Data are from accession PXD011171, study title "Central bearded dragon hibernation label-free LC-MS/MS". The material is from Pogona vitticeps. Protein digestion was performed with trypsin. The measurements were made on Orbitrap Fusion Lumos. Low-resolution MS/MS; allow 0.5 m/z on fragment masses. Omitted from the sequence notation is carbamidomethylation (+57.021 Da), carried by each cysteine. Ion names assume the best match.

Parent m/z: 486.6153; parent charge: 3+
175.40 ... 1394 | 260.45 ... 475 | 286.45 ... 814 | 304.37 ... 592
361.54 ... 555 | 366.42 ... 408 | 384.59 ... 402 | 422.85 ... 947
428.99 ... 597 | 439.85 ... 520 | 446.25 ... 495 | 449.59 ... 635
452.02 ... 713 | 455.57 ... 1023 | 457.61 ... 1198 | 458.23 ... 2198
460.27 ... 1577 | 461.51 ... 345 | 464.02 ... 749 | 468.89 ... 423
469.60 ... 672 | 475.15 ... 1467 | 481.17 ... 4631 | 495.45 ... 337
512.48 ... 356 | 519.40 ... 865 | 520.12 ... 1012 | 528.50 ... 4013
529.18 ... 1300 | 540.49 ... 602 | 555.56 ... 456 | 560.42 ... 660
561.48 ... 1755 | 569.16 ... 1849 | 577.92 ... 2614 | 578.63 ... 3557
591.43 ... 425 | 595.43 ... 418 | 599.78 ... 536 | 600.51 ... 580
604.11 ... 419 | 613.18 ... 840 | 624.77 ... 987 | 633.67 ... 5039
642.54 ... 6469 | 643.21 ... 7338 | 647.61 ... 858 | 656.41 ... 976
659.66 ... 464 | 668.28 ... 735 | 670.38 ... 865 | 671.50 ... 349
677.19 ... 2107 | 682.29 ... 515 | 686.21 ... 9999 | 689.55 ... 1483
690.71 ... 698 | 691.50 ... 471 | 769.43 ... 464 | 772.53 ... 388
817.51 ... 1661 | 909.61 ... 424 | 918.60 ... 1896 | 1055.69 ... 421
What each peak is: y4 460.27, y5 561.48, y6 689.55, y7 817.51, y8 918.60, y9 1055.69, y9 2+ 528.50, y10 2+ 577.92, y11 2+ 642.54, y12 2+ 686.21, b7 769.43, b11 2+ 599.78, b12 2+ 656.41, y9-H2O 2+ 519.40, y11-H2O 2+ 633.67, b12-H2O 2+ 647.61, y6 M+1 690.71
Plausible peptides:
  SSEVHTKKTVTIK [99%]
Precursor error: -0.6 ppm; Explained intensity: 46%; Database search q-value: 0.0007; Order not shown by the fragments: V10-T11